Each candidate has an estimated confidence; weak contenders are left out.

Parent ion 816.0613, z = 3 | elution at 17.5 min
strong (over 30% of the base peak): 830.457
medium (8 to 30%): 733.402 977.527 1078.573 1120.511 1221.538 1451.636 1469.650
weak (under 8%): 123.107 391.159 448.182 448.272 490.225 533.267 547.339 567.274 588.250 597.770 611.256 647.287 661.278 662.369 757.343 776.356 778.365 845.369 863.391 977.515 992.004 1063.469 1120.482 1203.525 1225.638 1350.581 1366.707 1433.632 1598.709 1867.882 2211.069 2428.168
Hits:
#1 AFGDGLSQSAEGTFTFPADVTTVK	0.99
Modified residues: none; Elemental formula: C109H164N26O38; Theoretical neutral mass: 2445.1700 Da; Share of listed intensity explained: 79%; Bond coverage: 14 of 23
Explained peaks: {"b4": 391.159, "b5": 448.182, "y4": 448.272, "y5": 547.339, "y6": 662.369, "y7": 733.402, "b8": 776.356, "y8": 830.457, "b9-H2O": 845.369, "b9": 863.391, "y9": 977.527, "b11": 1063.469, "y10": 1078.573, "b12": 1120.482, "b13-H2O": 1203.525, "b13": 1221.538, "y11": 1225.638, "b14-H2O": 1350.581, "y13-NH3": 1366.707, "b15-H2O": 1451.636, "b15": 1469.650, "b16-H2O": 1598.709, "y18-H2O": 1867.882, "y22-NH3": 2211.069}

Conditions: enzyme=trypsin. Data were collected with CID fragmentation on timsTOF Pro.